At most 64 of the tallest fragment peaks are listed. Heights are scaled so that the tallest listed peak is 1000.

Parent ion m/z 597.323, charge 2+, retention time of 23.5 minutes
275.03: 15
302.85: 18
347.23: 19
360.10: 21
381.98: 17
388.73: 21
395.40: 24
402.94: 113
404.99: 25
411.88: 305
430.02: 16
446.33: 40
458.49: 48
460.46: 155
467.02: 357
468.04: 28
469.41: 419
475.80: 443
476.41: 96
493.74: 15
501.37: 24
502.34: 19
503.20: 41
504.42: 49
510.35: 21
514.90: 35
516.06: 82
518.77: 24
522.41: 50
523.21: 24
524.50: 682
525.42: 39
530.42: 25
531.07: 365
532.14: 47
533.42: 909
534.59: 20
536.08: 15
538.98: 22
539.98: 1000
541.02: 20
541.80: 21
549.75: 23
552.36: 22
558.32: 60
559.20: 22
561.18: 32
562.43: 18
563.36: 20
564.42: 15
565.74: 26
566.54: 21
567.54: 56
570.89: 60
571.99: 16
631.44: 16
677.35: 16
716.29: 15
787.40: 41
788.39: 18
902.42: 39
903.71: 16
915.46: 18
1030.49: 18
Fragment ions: b8 2+ 460.46; y7-H2O 2+ 467.02; y7 2+ 475.80; y8 2+ 504.42; b9 2+ 524.50; y9 2+ 539.98; y6 787.40; y6 isotope 788.39; b8-NH3 902.42
Top hit: DAGYRRAEKK [secure, 99%]
Molecular formula: C50H84N18O16 | Theoretical neutral mass: 1192.6313 Da | Intensity explained: 44% | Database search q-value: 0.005

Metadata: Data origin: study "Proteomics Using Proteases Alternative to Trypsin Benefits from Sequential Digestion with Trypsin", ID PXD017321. Species of origin: Schizosaccharomyces pombe OY26. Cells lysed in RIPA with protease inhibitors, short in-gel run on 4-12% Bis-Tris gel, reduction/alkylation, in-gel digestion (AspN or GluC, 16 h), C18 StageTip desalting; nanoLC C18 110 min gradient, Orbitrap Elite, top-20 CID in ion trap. Experimental condition: strain: oy26; material: whole cell lysate; extract: in-gel digest with AspN. Protease: Asp-N. Measured on LTQ Orbitrap Elite (CID). The fragment scans are low resolution (about ±0.5 m/z).